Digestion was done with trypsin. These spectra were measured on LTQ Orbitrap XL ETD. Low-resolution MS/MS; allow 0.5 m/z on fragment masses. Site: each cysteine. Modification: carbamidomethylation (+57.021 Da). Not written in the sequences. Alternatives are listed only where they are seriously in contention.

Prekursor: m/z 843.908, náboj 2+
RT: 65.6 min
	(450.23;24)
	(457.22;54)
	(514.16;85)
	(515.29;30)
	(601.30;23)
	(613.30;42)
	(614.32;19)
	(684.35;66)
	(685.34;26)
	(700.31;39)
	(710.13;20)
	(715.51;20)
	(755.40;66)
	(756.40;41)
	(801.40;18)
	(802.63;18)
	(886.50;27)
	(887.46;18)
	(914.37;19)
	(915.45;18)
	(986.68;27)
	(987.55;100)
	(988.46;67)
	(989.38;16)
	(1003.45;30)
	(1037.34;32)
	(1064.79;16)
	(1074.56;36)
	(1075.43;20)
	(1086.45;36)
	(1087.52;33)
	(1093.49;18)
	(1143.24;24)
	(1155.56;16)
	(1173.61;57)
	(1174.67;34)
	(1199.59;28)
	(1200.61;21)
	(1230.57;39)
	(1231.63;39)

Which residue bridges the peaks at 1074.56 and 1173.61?
Measured gap 99.05 versus residue mass 99.07: a match to valine (V).

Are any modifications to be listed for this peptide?
Yes, report oxidation on M15.

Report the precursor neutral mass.
The m/z less the proton mass (1.00728), all multiplied by 2, is 1685.801 Da.

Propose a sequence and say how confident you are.
DASDVLVTMAAVGYM(ox)K [firm]

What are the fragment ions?
y3 at 457.22 | y4 at 514.16 | y4 M+1 at 515.29 | b6 at 601.30 | y5 at 613.30 | y5 M+1 at 614.32 | y6 at 684.35 | y6 M+1 at 685.34 | b7 at 700.31 | y7 at 755.40 | y7 M+1 at 756.40 | b8 at 801.40 | y8 at 886.50 | y8 M+1 at 887.46 | b9-H2O at 914.37 | y9 at 987.55 | y9 M+1 at 988.46 | b10 at 1003.45 | b11 at 1074.56 | b11 M+1 at 1075.43 | y10 at 1086.45 | b12-H2O at 1155.56 | b12 at 1173.61 | b12 M+1 at 1174.67 | y11 at 1199.59 | y11 M+1 at 1200.61 | b13 at 1230.57

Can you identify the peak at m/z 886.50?
The ion y8 accounts for m/z 886.50: the last 8 residues (MAAVGYMK), charge 1+.

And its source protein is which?
Glycosomal membrane protein (TCDM_14211, V5BEE7), residues 173 to 188.